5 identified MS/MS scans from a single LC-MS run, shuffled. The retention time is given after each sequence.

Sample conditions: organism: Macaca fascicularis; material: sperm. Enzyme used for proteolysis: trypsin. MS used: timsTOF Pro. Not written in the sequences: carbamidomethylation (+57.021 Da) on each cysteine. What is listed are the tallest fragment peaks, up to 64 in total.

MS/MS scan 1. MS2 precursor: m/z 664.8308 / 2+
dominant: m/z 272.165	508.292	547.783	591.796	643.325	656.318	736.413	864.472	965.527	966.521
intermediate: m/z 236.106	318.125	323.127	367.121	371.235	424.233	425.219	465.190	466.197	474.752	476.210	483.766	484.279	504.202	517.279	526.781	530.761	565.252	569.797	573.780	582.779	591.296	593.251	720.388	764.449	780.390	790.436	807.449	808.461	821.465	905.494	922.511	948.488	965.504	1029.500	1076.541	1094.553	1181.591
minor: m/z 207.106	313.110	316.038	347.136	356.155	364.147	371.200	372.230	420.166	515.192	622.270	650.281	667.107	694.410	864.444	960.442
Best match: FSETGNGKHVPR
How sure: 99%
Labelled peaks:
272.165: y2
371.235: y3
508.292: y4
807.449: y7
864.472: y8
965.527: y9
1094.553: y10
547.783: y10(2+)
1181.591: y11
591.296: y11(2+)
364.147: b3
465.190: b4
948.488: y9-17
474.752: y9-17(2+)
1076.541: y10-18
582.779: y11-17(2+)
504.202: b5-18
656.318: prec-17(2+)
318.125: internal SET
RT (min): 7.5

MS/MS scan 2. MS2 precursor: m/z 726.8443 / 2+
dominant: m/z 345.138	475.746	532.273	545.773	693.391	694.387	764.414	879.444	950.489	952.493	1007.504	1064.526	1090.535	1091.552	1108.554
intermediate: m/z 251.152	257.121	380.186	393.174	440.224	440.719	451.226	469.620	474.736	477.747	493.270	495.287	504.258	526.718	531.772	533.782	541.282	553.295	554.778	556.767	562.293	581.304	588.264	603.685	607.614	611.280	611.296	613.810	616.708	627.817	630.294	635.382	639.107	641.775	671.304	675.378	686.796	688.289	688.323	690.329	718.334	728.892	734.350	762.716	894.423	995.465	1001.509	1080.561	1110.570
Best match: IHEISLADAGTYY
How sure: 99%
Labelled peaks:
345.138: y2
251.152: b2
380.186: b3
493.270: b4
693.391: b6
764.414: b7
879.444: b8
440.224: b8(2+)
950.489: b9
475.746: b9(2+)
1007.504: b10
504.258: b10(2+)
1108.554: b11
554.778: b11(2+)
562.293: b5-18
675.378: b6-18
1090.535: b11-18
545.773: b11-18(2+)
1080.561: a11
718.334: prec-17(2+)
393.174: internal AGTY
RT (min): 45.3

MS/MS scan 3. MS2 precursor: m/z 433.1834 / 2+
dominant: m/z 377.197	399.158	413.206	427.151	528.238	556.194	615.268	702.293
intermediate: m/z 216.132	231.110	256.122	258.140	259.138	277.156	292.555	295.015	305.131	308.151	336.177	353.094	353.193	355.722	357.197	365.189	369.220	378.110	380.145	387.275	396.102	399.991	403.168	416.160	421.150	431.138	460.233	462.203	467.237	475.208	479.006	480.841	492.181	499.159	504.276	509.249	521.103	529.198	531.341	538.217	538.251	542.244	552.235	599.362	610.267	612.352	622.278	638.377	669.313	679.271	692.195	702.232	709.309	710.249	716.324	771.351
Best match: YSSDHEK
How sure: 95%
Labelled peaks:
413.206: y3
528.238: y4
615.268: y5
702.293: y6
258.140: y2-18
RT (min): 3.6

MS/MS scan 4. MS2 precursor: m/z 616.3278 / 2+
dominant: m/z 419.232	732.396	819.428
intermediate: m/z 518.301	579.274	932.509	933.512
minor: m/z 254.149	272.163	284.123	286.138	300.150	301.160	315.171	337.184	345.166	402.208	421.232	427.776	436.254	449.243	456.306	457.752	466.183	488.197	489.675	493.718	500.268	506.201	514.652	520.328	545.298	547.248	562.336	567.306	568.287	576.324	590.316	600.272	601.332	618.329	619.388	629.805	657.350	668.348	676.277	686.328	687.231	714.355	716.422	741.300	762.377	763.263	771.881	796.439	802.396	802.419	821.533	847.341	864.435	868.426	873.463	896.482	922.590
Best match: EGLLSDVVPFR
How sure: 98%
Labelled peaks:
419.232: y3
518.301: y4
732.396: y6
819.428: y7
932.509: y8
300.150: b3
500.268: b5
714.355: b7
402.208: y3-17
802.396: y7-17
457.752: y8-18(2+)
272.163: a3
RT (min): 61.3

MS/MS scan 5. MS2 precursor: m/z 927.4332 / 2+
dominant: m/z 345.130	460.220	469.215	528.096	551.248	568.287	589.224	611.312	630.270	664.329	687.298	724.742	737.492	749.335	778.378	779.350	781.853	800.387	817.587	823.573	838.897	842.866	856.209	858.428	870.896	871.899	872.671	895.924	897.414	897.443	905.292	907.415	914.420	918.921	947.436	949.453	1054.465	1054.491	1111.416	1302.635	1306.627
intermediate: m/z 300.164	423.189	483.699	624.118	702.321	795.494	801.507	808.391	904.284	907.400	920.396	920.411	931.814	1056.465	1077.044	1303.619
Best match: LWGTQDVFQDIQEM[+15.9949]K
How sure: 99%
Labelled peaks:
423.189: y3
551.248: y4
664.329: y5
779.350: y6
907.415: y7
1054.491: y8
749.335: y12(2+)
870.896: y14(2+)
300.164: b2
800.387: b7
1303.619: b11
838.897: y14-64(2+)
568.287: b5-18
918.921: prec-17(2+)
RT (min): 56.7